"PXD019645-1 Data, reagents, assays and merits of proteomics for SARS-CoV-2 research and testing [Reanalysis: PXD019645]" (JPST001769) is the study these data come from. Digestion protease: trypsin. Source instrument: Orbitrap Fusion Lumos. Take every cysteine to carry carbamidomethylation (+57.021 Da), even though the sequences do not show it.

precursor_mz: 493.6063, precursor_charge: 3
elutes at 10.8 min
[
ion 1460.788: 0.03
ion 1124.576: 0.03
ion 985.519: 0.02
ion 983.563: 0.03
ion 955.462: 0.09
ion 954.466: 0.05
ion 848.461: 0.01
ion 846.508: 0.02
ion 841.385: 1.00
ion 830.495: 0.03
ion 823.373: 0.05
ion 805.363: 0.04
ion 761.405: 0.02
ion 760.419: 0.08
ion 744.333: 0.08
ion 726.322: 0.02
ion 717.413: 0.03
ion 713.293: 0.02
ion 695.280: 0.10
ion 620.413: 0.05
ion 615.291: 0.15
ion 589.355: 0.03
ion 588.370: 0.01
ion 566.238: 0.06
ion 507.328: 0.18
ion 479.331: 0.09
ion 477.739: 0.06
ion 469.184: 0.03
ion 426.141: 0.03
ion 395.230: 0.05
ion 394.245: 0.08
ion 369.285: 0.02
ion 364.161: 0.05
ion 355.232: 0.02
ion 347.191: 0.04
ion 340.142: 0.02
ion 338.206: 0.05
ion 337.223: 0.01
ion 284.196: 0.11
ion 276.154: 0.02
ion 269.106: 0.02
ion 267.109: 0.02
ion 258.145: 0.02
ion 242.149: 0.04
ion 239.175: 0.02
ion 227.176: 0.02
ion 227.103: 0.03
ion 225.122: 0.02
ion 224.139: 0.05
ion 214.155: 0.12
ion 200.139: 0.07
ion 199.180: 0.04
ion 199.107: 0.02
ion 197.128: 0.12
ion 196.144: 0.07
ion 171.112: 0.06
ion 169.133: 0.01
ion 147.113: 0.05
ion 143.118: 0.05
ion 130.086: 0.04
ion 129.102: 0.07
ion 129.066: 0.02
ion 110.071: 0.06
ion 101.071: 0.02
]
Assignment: QLLGLLPEHMAEK
Certainty: almost certain, 99%
PTMs: none | Chemical formula: C66H111N17O19S | Bond coverage: 9 of 12 | Order taken from the database: Q1-L2, G4-L5, H9-M10
Matched peaks:
101.07 → a1
110.07 → immonium H
129.10 → y1-18
130.09 → y1-17
143.12 → internal LG-28
147.11 → y1
171.11 → internal LG
199.11 → internal PE-28
199.18 → internal LL-28
214.16 → a2
224.14 → b2-18
225.12 → b2-17
227.10 → internal PE
227.18 → internal LL
242.15 → b2
258.15 → y2-18
267.11 → internal EH
269.11 → internal HM
276.15 → y2
284.20 → internal LLG
337.22 → b3-18
338.21 → b3-17
340.14 → internal HMA
347.19 → y3
355.23 → b3
364.16 → y6-17^2+
394.25 → b4-18
395.23 → b4-17
469.18 → internal EHMA
477.74 → y8^2+
507.33 → b5-18
566.24 → internal PEHMA
615.29 → y5
620.41 → b6-18
695.28 → internal PEHMAE
726.32 → y6-18
744.33 → y6
823.37 → y7-18
841.39 → y7
846.51 → b8-18
954.47 → y8
983.56 → b9-18
1124.58 → y10